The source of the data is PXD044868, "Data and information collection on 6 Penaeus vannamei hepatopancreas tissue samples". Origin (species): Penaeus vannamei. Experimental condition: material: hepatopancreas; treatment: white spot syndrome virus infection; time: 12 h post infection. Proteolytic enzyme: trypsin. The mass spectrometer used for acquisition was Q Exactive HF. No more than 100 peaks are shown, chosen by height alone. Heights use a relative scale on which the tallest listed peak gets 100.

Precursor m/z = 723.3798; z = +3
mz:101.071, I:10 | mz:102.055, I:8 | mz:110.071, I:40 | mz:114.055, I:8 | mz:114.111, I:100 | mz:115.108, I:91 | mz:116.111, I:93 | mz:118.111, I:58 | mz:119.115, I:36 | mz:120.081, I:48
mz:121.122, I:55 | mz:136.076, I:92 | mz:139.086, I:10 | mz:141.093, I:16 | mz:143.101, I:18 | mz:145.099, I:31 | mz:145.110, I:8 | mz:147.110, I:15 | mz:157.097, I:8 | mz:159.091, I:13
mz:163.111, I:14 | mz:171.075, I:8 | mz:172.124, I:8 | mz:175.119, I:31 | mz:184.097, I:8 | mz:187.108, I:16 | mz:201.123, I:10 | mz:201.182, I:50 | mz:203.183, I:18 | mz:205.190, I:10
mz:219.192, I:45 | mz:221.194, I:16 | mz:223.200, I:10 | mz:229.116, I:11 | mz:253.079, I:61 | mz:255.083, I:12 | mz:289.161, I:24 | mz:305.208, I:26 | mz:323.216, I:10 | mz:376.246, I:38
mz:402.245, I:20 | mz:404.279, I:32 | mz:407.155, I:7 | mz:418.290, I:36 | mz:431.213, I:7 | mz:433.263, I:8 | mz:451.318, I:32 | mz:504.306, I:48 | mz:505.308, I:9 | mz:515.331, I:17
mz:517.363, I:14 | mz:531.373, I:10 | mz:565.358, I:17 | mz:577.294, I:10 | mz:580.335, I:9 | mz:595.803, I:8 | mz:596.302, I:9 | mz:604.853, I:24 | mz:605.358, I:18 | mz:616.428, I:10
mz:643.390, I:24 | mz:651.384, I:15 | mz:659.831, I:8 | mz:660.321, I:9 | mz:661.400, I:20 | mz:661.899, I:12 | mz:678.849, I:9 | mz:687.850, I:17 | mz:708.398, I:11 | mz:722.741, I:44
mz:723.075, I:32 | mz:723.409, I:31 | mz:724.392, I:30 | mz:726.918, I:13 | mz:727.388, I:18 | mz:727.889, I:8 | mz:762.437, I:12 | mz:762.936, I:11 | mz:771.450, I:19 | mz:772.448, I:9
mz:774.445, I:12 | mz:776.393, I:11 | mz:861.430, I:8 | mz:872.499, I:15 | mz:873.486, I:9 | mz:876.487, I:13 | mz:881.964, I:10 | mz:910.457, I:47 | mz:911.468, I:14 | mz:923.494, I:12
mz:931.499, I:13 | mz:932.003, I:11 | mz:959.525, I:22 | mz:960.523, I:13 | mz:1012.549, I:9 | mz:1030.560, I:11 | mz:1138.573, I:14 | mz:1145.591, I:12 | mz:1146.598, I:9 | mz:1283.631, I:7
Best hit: (itraq8)-AQFGSDLDASTQQLLNR, 99%
Modified residues: an iTRAQ 8-plex tag on the N-terminus; Elemental formula: C85[13C]7H150N27[15N]O32; Precursor mass error: -0.0 ppm; Bonds covered: 15 of 16; Termini: one end was not made by the enzyme; Order not shown by the fragments: S5-D6
What each peak is:
mz,ion
175.119,y1
289.161,y2
402.245,y3
515.331,y4
643.390,y5
771.450,y6
872.499,y7
959.525,y8
1030.560,y9
1145.591,y10
376.246,b1
504.306,b2
651.384,b3
708.398,b4
910.457,b6
1138.573,b8
1012.549,y9-H2O
678.849,y12-NH3++
407.155,int. FGSD
101.071,imm. Q
114.111,tag reporter
115.108,tag reporter
116.111,tag reporter
118.111,tag reporter
119.115,tag reporter
121.122,tag reporter
505.308,b2 iso1
772.448,y6 iso1
911.468,b6 iso1
960.523,y8 iso1
1146.598,y10 iso1